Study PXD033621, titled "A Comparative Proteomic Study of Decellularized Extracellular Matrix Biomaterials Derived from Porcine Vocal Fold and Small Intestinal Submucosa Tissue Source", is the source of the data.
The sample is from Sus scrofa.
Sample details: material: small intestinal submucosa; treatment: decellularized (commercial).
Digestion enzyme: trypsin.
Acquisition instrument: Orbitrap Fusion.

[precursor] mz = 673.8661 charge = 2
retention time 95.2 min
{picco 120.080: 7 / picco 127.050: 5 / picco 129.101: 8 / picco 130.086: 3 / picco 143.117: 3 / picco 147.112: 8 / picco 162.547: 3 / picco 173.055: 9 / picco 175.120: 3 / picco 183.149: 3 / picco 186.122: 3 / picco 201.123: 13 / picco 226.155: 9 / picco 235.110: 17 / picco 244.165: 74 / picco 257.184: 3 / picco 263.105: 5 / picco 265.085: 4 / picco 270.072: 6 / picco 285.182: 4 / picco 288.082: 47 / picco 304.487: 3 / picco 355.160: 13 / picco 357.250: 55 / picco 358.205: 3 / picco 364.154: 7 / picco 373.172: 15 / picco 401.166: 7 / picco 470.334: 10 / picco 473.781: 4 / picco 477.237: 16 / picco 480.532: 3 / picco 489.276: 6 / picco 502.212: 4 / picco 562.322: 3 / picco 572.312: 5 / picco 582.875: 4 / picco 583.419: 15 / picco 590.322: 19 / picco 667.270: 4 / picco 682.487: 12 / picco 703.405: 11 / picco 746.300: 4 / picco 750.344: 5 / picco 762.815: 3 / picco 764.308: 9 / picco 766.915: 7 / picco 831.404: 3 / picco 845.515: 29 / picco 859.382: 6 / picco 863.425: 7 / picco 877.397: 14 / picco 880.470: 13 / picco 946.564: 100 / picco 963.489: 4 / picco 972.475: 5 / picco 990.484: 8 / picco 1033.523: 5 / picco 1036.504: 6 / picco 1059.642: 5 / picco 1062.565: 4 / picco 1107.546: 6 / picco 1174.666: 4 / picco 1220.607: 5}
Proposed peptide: GDDITM(+31.99)VLILPK
Chance of being right: 0.90
Modified residues: dioxidation on M6; Chemical formula: C59H103N13O20S; Calculated monoisotopic mass: 1345.7163 Da; Backbone bonds with an ion: 10 of 11; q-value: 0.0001; Neutral mass: 1345.718 Da; Order not fixed by the main ion series: G1-D2
Identified fragments: y1-H2O = 129.101, y1-NH3 = 130.086, y1 = 147.112, b2 = 173.055, y2-H2O = 226.155, int(M(+31.99)V-CO) = 235.110, y2 = 244.165, int(M(+31.99)V) = 263.105, int(TM(+31.99)) = 265.085, b3-H2O = 270.072, b3 = 288.082, y3 = 357.250, int(TM(+31.99)V) = 364.154, a4 = 373.172, b4 = 401.166, y4 = 470.334, y8++ = 473.781, int(ITM(+31.99)V) = 477.237, int(M(+31.99)VLI) = 489.276, b5 = 502.212, y5 = 583.419, y6 = 682.487, b7-H2O = 746.300, b7 = 764.308, y7 = 845.515, b8-H2O = 859.382, b8 = 877.397, y8 = 946.564, b9-H2O = 972.475, b9 = 990.484, y9 = 1059.642, y10 = 1174.666